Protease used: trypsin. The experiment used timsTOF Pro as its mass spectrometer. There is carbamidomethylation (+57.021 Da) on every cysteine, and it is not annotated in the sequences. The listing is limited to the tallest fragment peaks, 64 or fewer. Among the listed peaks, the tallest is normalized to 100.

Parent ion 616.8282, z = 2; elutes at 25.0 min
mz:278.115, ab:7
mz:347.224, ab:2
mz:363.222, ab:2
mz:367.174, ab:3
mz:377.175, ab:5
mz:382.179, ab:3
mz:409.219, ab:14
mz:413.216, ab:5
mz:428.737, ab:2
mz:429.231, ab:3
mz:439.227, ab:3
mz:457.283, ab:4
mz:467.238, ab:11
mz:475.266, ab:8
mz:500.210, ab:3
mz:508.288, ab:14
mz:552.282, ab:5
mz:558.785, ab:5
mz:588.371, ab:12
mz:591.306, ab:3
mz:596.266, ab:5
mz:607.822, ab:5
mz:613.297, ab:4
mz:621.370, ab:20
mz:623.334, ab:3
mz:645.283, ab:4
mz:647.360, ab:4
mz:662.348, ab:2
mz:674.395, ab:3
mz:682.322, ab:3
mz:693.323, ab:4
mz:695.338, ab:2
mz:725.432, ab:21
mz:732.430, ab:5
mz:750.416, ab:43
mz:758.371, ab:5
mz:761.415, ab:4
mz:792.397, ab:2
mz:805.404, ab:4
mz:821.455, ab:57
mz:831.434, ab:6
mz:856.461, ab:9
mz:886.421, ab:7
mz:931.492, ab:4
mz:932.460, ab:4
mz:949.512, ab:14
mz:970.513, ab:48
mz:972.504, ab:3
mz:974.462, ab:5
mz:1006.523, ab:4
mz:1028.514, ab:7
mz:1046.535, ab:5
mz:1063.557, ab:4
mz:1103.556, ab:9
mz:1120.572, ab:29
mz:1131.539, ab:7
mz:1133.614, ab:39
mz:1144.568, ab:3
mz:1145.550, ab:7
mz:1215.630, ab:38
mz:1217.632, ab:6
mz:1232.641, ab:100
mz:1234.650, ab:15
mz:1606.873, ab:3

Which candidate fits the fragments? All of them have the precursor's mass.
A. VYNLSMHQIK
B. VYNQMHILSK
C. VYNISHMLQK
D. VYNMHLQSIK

D; VYNMHLQSIK. Per candidate, the matched b and y ions number 4 for A, 6 for B, 4 for C and 11 for D.

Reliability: near certain, 99%
Identified fragments: y3 347.224; y6(2+) 363.222; b3 377.175; y7(2+) 428.737; y4-18 457.283; y9-17(2+) 558.785; y5 588.371; p-18(2+) 607.822; b5 645.283; y6 725.432; b6 758.371; y7 856.461; b7 886.421; y8 970.513; p 1232.641
Probable second peptide in the scan: IGNQAEIVYAR, charge 2, m/z 617.33; its peaks: y3 409.219; b4 413.216; y4 508.288; b6 613.297; y5 621.370; y6 750.416; y7 821.455; y8 949.512; y9 1063.557; y10 1120.572